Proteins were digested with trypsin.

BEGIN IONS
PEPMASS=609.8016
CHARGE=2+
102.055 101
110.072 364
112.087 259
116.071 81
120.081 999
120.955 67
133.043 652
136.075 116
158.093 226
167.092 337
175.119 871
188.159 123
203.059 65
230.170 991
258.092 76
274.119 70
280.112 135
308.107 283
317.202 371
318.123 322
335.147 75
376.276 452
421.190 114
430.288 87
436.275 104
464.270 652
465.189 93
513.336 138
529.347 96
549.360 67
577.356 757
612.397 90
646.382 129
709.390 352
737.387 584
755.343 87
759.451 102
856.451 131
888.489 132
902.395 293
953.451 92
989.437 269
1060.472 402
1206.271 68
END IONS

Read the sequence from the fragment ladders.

The neutral mass calculated from the precursor m/z 609.8016 and charge 2+ is 1217.589 Da.

y series, read from the C-terminus, beginning at water plus a proton (19.018):
y1 175.119: +156.101 = R
y2 335.147: +160.028 = C(+57.02)
y? 755.343: +420.196 = a gap of unknown composition
y? 902.395: +147.052 = F
From the last y ion to the intact peptide (MH+): 316.20 = S with the terminal +229.16

b series read N-terminus first; origin at a proton (1.007):
b1 317.202: +316.195 = S with the terminal +229.16
b2 464.270: +147.068 = F
b3 577.356: +113.086 = L/I
b4 737.387: +160.031 = C(+57.02)
Gap between the last b ion and the whole peptide (MH+, less water): 463.20 = a gap of unknown composition

Given the precursor mass, the b ion at 737.387 and the y ion at 335.147 break bonds that are 147.07 apart: F

Answer: the peptide is (+229.16)-SFLC(+57.02)FC(+57.02)R, with calculated mass 1217.589 Da. The mass differences alone cannot distinguish L from I.

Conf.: 99%
Peak identities: imm F (120.08), intact tag (230.17), y1+ (175.12), b3+ (577.36), b2+ (464.27), imm C(cam) (133.04), b4+ (737.39), b1+ (317.20), a4+ (709.39), y2-NH3+ (318.12), y6+ (902.40), int(C(+57.02)F) (308.11), imm R-NH3 (112.09), y1-NH3+ (158.09), int(C(+57.02)F-CO) (280.11), int(FLC(+57.02)) (421.19), a2+ (436.28), y3-NH3+ (465.19), y5+ (755.34), y2+ (335.15), int(LC(+57.02)) (274.12), a3+ (549.36)